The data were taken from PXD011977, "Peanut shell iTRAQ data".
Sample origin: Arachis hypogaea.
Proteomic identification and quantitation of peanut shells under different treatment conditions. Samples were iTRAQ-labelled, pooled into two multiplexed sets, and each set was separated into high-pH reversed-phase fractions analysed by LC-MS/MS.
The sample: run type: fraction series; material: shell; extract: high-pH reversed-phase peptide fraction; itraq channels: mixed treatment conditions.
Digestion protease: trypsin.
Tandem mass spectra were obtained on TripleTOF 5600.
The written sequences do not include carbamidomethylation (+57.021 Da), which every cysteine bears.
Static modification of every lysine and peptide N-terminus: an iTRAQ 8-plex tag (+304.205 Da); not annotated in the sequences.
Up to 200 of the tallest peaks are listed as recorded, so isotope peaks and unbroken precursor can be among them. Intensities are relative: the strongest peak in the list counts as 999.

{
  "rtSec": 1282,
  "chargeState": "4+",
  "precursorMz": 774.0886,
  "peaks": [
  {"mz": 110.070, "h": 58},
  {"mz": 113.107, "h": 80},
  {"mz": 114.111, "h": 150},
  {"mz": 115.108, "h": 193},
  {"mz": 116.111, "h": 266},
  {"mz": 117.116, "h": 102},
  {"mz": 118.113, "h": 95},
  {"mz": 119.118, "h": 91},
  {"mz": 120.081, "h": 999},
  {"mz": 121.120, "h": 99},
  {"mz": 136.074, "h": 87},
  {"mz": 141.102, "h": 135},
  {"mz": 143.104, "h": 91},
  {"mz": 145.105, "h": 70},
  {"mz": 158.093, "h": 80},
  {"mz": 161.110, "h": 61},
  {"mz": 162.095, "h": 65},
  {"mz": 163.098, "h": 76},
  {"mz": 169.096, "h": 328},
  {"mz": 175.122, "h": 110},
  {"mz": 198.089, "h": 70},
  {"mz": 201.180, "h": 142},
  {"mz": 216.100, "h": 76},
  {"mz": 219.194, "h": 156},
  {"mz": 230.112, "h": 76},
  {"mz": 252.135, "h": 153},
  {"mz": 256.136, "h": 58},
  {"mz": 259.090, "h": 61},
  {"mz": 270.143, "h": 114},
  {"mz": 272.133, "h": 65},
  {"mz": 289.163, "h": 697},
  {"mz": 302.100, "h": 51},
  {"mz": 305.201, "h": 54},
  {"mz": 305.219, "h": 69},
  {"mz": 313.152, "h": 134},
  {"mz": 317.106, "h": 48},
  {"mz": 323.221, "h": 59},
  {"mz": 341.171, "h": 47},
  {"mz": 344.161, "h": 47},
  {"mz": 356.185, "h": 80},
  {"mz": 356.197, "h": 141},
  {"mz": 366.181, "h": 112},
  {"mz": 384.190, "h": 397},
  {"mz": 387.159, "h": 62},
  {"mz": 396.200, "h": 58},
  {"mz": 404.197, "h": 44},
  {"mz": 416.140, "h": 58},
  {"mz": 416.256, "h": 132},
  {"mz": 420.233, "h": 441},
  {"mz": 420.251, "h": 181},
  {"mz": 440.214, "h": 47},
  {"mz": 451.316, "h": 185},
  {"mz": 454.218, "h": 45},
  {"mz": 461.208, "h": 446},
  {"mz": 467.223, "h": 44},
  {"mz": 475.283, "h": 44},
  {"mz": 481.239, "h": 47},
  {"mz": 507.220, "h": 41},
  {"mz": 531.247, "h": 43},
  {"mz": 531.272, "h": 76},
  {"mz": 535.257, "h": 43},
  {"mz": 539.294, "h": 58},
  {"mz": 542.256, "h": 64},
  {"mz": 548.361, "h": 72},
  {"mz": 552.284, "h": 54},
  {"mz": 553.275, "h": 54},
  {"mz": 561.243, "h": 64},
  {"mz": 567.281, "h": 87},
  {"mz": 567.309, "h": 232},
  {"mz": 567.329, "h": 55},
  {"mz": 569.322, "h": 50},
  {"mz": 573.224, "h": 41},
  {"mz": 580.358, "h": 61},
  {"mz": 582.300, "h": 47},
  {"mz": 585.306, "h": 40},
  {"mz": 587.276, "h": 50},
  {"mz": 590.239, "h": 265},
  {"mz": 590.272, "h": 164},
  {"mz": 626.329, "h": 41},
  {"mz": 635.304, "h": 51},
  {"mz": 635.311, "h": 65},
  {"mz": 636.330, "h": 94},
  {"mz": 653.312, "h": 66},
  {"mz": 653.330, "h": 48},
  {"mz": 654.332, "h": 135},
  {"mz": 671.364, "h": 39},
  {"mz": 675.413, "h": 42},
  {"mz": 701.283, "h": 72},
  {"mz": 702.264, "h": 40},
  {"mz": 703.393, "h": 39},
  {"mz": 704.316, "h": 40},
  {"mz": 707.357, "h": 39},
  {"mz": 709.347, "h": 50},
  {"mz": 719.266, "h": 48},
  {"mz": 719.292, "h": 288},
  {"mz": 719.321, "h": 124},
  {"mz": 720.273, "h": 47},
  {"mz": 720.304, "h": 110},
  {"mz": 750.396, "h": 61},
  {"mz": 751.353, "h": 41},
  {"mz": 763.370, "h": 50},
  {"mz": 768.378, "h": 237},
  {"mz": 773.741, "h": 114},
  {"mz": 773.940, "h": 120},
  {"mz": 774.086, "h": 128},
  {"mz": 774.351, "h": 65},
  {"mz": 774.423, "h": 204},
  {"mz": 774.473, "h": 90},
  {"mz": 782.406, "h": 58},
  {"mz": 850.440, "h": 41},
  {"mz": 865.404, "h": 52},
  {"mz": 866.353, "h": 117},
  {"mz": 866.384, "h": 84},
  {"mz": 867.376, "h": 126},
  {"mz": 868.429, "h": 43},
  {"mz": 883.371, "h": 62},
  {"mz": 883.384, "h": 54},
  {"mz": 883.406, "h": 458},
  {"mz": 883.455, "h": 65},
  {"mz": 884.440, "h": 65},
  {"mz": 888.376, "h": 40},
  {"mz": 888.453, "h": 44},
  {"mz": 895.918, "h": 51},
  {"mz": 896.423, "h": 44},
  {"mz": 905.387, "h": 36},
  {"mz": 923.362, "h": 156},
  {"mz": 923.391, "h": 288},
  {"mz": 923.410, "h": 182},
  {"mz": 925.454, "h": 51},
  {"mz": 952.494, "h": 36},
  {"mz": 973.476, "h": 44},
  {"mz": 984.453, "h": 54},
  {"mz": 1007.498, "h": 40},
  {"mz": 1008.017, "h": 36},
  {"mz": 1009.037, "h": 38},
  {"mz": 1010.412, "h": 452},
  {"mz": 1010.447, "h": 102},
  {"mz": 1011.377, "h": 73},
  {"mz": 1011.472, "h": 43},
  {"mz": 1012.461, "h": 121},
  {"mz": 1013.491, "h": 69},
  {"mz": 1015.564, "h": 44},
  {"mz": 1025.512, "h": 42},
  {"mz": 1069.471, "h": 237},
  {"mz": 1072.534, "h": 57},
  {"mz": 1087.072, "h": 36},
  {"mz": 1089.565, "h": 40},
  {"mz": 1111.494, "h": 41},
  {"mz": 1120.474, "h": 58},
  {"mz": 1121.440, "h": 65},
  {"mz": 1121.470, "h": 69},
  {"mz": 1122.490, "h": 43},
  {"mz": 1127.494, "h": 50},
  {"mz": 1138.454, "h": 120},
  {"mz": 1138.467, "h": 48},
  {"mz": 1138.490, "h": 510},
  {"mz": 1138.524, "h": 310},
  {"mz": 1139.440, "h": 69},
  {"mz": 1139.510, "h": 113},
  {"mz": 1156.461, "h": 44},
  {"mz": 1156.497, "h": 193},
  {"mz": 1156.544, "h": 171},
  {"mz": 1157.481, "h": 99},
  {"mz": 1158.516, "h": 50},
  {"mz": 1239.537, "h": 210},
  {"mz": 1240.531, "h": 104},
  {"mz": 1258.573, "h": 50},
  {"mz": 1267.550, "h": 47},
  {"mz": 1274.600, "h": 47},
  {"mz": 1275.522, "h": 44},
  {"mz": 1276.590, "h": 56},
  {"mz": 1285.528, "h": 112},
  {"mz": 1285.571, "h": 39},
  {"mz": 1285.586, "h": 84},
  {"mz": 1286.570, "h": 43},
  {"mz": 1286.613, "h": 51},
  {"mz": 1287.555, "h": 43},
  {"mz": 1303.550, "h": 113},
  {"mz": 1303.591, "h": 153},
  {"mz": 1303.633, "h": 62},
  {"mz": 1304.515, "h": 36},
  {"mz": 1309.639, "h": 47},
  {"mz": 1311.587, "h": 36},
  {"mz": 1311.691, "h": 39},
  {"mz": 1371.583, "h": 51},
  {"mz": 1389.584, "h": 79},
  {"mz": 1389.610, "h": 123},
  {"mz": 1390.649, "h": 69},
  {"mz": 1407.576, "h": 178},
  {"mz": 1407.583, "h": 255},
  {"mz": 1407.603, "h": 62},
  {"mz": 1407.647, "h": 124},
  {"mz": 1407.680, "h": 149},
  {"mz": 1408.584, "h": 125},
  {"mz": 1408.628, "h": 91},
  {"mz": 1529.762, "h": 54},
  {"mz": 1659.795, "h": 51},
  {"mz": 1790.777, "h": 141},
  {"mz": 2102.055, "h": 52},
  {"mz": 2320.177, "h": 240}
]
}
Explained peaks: 175.122 is y1, 289.163 is y3, 461.208 is y5, 719.292 is y7, 866.353 is y8, 923.391 is y9, 1010.412 is y10, 1138.490 is y11, 1239.537 is y12, 1407.603 is y14, 704.316 is y14^2, 1790.777 is y19, 420.233 is b1, 567.309 is b2, 654.332 is b3, 768.378 is b4, 883.406 is b5, 1012.461 is b6, 1069.471 is b7, 1156.497 is b8, 1303.591 is b9, 158.093 is y1-17, 272.133 is y3-17, 387.159 is y4-17, 573.224 is y6-17, 701.283 is y7-18, 702.264 is y7-17, 905.387 is y9-18, 1120.474 is y11-18, 1121.440 is y11-17, 1389.610 is y14-18, 636.330 is b3-18, 751.353 is b4-17, 865.404 is b5-18, 866.384 is b5-17, 1285.586 is b9-18, 984.453 is a6, 141.102 is PA-28 internal, 169.096 is PA internal, 230.112 is TQ internal, 252.135 is PAT-18 internal, 259.090 is EE internal, 270.143 is PAT internal, 313.152 is PASG internal, 317.106 is SND internal, 416.140 is NDEG internal, 481.239 is PASGAP internal, 542.256 is PATQSG internal, 113.107 is tag reporter, 114.111 is tag reporter, 115.108 is tag reporter, 116.111 is tag reporter, 117.116 is tag reporter, 118.113 is tag reporter, 119.118 is tag reporter, 121.120 is tag reporter, 1121.470 is y11-18+i, 1240.531 is y12+i
Call: DFSNDEGSFPASGAPATQSGFEEGDGGR, 99%
Modifications: only the fixed ones; Formula: C123[13C]7H189N36[15N]O51; Calculated mass: 3092.3538 Da; Mass error: -9.2 ppm; Explained intensity: 43%; Bonds covered: 19 of 27; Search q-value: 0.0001; Precursor neutral mass: 3092.325 Da; Stretches of unproven order: P10-A14, P15-A16, G24-D25